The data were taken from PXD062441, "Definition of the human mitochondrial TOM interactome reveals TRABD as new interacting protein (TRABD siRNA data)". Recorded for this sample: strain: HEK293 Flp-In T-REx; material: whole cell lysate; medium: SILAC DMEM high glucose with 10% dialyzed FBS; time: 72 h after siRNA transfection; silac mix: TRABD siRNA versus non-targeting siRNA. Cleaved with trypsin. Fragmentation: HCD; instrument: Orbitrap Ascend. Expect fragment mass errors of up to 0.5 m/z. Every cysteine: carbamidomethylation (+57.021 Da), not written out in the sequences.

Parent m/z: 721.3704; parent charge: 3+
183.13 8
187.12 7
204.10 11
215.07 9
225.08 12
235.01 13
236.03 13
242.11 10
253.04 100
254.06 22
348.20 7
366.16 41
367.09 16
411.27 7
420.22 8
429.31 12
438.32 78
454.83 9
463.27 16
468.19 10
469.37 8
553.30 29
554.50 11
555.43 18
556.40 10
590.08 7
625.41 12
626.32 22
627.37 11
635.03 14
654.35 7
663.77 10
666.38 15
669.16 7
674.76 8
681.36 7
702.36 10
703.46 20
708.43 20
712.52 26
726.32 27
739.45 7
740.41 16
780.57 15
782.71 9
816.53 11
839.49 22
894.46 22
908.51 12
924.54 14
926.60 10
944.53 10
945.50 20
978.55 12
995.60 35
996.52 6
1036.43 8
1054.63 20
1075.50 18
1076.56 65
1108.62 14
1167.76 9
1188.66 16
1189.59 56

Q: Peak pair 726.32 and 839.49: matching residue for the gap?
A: The spacing comes out at 113.17. That corresponds to leucine or isoleucine (L/I), residue mass 113.08.

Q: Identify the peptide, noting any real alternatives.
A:
1. K(+8)ACADATLSQITNNIDPVGR(+10) - confident

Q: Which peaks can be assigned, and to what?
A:
242.11,y2
438.32,y4
553.30,y5
625.41,b6
635.03,b12++
666.38,y6
708.43,b7-H2O
726.32,b7
780.57,y7
839.49,b8
894.46,y8
908.51,b9-H2O
926.60,b9
995.60,y9
996.52,y9 iso1
1054.63,b10
1108.62,y10
1167.76,b11

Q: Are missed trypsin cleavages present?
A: No site was missed.